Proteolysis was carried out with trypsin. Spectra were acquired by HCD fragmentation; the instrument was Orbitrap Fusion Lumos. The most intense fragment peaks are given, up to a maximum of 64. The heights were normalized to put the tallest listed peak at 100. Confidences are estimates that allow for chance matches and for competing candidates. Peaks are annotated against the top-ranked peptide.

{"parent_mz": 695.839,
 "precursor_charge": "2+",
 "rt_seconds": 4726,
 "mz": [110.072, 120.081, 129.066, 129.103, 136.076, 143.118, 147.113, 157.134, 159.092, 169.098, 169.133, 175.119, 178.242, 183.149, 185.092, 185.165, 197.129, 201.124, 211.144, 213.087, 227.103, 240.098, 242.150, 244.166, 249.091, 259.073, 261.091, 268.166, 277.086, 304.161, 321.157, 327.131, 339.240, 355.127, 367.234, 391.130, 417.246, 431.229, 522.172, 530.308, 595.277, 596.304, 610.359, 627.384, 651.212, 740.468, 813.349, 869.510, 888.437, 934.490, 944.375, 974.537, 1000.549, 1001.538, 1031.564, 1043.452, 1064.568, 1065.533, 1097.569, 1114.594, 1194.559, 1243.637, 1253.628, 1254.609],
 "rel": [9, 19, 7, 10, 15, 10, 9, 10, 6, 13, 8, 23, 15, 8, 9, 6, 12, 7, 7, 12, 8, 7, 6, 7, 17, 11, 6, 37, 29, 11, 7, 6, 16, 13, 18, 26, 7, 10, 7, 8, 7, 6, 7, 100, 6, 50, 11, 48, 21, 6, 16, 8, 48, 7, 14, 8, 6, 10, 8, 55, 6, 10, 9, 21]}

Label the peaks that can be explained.
y1 +R (175.119), y2 +E (304.161), y3 +L (417.246), y5 +PL (627.384), y6 +L (740.468), y7 +E (869.510), y8 +M (1000.549), y9 +N (1114.594), y10 +E (1243.637), b2 +M(ox)E (277.086), b3 +N (391.130), b4 +M (522.172), b5 +E (651.212), y5-NH3 (610.359), y9-NH3 (1097.569), b2-CH4SO (213.087), b2-H2O (259.073), b3-CH4SO (327.131), a2 (249.091), int LP-CO (183.149), int LP (211.144), int ME (261.091)

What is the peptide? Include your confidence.
M(ox)ENMELPLLER
Certainty: 0.99